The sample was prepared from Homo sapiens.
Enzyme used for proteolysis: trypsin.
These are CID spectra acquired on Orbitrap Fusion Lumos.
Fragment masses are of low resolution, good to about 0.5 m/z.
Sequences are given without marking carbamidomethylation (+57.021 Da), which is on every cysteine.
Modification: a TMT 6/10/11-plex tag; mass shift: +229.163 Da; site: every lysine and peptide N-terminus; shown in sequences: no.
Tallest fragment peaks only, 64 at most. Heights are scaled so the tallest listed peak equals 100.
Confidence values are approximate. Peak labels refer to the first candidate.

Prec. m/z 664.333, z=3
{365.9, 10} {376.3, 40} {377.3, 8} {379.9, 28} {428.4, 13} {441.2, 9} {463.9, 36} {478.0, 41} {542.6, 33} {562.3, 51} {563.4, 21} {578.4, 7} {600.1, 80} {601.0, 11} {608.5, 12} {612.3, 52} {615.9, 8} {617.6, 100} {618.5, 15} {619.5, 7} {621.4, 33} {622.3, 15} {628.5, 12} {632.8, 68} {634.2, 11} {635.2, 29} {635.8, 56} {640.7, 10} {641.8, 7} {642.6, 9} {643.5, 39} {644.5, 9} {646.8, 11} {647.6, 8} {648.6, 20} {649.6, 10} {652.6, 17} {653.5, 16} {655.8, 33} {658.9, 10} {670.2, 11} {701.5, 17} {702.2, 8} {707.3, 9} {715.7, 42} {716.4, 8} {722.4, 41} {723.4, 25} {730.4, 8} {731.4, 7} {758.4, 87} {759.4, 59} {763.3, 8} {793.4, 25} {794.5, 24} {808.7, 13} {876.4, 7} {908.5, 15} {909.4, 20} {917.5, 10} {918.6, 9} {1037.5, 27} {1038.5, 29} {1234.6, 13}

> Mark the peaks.
y1 376.3
y2 562.3
y3 722.4
y4 793.4
y5 908.5
y6 1037.5
y8++ 617.6
b3 621.4
b4 758.4
b4++ 379.9
b5++ 428.4
b6++ 478.0
b7++ 542.6
b8++ 600.1
b9++ 635.2
b10++ 715.7
b11++ 808.7
y8-H2O++ 608.5
a4 730.4
y1 13C 377.3
y2 13C 563.4
b3 13C 622.3

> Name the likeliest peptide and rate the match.
NNYHPVEDACWK
Assignment confidence: almost certain, 99%
Alternatives: -

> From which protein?
DNA ligase 1 (LIG1, P18858), residues 271 to 282.

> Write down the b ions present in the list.
b3, b4, b5, b6, b7, b8, b9, b10 and b11.

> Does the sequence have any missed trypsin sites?
Count: 0.

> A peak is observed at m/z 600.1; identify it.
The annotation at m/z 600.1 is b8++, which stands for the first 8 residues (NNYHPVED), charge 2+.